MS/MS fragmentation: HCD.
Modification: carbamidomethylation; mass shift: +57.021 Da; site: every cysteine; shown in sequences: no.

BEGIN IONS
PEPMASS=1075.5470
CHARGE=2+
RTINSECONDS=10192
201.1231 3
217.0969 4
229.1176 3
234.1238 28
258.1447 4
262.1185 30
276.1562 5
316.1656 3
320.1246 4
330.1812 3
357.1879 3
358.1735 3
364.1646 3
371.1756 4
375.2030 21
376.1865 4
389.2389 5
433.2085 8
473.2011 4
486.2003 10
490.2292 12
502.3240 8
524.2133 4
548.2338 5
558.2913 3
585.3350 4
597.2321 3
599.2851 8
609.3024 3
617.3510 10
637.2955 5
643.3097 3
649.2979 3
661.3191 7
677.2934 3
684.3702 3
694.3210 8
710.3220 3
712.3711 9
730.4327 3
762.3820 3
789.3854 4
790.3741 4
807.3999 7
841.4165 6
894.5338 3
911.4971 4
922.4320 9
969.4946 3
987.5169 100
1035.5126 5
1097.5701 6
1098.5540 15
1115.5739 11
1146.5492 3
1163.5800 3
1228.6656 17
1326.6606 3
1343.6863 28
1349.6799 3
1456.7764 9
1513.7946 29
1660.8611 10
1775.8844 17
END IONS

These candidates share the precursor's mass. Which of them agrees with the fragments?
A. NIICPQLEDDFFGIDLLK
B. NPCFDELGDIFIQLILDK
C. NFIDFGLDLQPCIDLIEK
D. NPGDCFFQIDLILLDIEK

C
In terms of matched b and y ions, the counts are 0 for A, 1 for B, 23 for C and 4 for D.

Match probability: 0.99
Annotation: {"987.5169": "y8", "262.1185": "b2", "1513.7946": "y13", "1343.6863": "y11", "234.1238": "a2", "375.2030": "b3", "1228.6656": "y10", "1775.8844": "y15", "1098.5540": "y9-NH3", "490.2292": "b4", "1115.5739": "y9", "1660.8611": "y14", "486.2003": "internal PCID", "617.3510": "y5", "922.4320": "b8", "712.3711": "internal PCIDLI", "1456.7764": "y12", "599.2851": "internal PCIDL", "433.2085": "internal IDFG", "694.3210": "b6", "502.3240": "y4", "807.3999": "b7", "1097.5701": "y9-H2O", "389.2389": "y3", "276.1562": "y2", "1035.5126": "b9", "637.2955": "b5", "258.1447": "y2-H2O", "320.1246": "internal DFG", "473.2011": "b4-NH3", "789.3854": "b7-H2O", "371.1756": "internal PCI", "376.1865": "internal FID", "790.3741": "b7-NH3", "358.1735": "b3-NH3", "1163.5800": "b10", "609.3024": "a5", "357.1879": "b3-H2O", "730.4327": "y6", "677.2934": "b6-NH3", "1146.5492": "b10-NH3", "229.1176": "internal ID", "558.2913": "y9^2", "201.1231": "internal ID-CO", "1326.6606": "y11-NH3"}